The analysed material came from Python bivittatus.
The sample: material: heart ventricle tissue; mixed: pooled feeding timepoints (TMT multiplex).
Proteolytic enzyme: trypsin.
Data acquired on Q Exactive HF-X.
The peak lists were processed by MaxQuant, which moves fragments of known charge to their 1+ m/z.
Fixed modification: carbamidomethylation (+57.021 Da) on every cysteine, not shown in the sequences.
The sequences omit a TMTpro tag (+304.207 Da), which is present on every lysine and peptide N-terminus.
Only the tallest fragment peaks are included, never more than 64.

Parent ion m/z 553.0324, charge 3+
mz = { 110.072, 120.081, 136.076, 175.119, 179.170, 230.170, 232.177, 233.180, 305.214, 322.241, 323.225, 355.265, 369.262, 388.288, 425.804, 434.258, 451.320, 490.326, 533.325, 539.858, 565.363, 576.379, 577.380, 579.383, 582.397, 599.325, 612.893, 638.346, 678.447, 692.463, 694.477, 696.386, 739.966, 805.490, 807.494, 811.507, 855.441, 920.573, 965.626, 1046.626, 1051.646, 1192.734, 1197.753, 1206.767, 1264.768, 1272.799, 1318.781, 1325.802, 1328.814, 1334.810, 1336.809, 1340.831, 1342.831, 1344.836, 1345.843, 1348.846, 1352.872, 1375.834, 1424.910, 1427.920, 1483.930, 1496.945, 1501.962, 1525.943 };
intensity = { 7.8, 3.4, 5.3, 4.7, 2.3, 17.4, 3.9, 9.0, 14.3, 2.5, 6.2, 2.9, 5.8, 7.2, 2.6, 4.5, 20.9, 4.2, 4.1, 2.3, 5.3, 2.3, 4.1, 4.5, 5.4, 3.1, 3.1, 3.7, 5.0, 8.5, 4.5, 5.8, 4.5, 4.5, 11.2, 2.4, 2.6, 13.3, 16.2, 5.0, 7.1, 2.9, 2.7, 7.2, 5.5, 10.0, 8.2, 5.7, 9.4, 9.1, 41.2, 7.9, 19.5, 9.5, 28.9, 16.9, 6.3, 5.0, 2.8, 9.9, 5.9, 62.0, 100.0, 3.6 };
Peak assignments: 451.320: y1 | 305.214: intact tag | 920.573: y6 | 807.494: y5 | 1206.767: b6 | 369.262: b1++ | 565.363: y3 | 425.804: b2++
Rank 1: KLLEGGK 45% or KLELGGK 5%
Measured neutral mass: 1656.075 Da